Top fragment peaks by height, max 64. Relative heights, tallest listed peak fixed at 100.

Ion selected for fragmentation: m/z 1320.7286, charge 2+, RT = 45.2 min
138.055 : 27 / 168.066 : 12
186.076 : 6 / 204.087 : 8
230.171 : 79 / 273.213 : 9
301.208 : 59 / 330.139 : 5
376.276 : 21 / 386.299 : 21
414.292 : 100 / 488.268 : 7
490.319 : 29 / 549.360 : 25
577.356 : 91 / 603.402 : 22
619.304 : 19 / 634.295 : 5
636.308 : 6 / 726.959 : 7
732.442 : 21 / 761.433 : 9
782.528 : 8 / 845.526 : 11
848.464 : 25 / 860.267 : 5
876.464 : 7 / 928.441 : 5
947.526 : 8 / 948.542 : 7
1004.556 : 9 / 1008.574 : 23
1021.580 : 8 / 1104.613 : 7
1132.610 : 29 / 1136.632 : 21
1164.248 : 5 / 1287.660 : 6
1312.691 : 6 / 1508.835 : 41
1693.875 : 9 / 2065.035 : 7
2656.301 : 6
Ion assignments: 230.17 [whole tag], 273.21 [a1], 301.21 [b1], 376.28 [y1], 386.30 [a2], 414.29 [b2], 490.32 [y2], 549.36 [a3], 577.36 [b3], 603.40 [y3], 732.44 [y4], 761.43 [b5], 845.53 [y5], 848.46 [b6], 947.53 [b7], 1004.56 [b8], 1008.57 [y6], 1132.61 [b9], 1136.63 [y8], 1508.84 [y11]
Sequence: [TMT6plex]-ALYPSSVGQPFQGAYLEINK[TMT6plex]
Probability correct: 99%
Modified residues: a TMT 6/10/11-plex tag on the N-terminus and a TMT 6/10/11-plex tag on K20
Mass error: +2.3 ppm
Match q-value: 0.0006
Protein: Unconventional myosin-Ib (MYO1B, O43795)
Location: 953-972
Protein's organism: Homo sapiens
Neutral mass: 2639.443 Da

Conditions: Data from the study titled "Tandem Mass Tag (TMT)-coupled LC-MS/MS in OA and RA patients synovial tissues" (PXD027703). organism=Homo sapiens. The sample: run type: fraction series; material: synovial tissue; mixed groups: rheumatoid arthritis pools and osteoarthritis pools; extract: high pH reversed-phase peptide fraction. The enzyme used for digestion was trypsin. The fragmentation method was HCD, and the measurements were made on Q Exactive.